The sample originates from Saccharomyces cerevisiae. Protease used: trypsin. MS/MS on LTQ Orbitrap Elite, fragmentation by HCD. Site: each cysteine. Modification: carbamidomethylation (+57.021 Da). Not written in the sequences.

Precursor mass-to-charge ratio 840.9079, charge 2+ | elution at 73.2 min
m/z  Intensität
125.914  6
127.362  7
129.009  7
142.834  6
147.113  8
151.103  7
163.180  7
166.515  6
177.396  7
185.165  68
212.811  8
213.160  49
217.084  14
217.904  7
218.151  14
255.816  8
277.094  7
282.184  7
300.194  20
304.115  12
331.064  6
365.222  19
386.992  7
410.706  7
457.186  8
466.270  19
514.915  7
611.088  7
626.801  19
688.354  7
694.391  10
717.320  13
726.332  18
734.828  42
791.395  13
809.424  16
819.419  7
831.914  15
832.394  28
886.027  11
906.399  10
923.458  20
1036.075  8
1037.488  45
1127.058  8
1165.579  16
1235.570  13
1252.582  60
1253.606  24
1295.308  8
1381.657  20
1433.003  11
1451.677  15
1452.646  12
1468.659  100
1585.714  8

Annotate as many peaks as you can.
147.11 is y1, 185.17 is a2, 213.16 is b2, 217.08 is SE internal, 218.15 is y2, 282.18 is b3-H2O, 300.19 is b3, 304.12 is SES internal, 365.22 is y3, 466.27 is y4, 626.80 is y10(2+), 694.39 is y5, 726.33 is y12-NH3(2+), 734.83 is y12(2+), 791.40 is y6-H2O, 831.91 is precursor-H2O(2+), 832.39 is precursor-NH3(2+), 923.46 is y7, 1037.49 is y8, 1235.57 is y10-NH3, 1252.58 is y10, 1468.66 is y12

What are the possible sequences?
VISESQNNDK(+100.02)TFAK
Certainty: firm

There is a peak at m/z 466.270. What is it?
mz=466.270; ion=y4; description=the last 4 residues (TFAK), charge 1+